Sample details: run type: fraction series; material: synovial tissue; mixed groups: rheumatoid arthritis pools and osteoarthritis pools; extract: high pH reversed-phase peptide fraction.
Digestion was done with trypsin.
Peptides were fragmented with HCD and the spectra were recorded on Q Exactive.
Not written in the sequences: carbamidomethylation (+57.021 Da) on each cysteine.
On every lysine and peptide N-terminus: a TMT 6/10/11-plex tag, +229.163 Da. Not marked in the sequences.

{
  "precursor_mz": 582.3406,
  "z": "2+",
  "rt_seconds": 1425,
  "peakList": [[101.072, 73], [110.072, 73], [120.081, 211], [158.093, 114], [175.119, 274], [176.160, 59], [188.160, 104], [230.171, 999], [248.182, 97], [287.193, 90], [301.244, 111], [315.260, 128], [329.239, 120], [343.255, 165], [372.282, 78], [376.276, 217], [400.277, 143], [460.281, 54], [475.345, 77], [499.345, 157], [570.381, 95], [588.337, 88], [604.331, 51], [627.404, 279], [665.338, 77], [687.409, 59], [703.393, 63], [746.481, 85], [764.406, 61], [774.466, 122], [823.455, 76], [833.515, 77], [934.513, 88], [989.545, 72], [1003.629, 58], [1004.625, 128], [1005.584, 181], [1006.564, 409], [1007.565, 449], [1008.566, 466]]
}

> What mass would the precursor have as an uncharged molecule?
In daltons, 1162.667, from (m/z − 1.00728) × 2.

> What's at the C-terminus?
Arginine [R].

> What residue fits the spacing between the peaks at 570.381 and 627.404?
The gap is 57.023, which matches glycine (G), residue mass 57.021.

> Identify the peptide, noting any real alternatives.
GLVAGFQSR
Chance of being right: 99%

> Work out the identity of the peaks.
whole tag: 230.171
b5: 627.404
y1: 175.119
immonium F: 120.081
b3: 499.345
b2: 400.277
b6: 774.466
y1-NH3: 158.093
b4: 570.381
b1: 287.193
a6: 746.481
a2: 372.282
y6: 665.338
immonium Q: 101.072
y7: 764.406

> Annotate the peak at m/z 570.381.
m/z 570.381: b4, the first 4 residues (GLVA), charge 1+.

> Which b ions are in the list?
b1, b2, b3, b4, b5 and b6.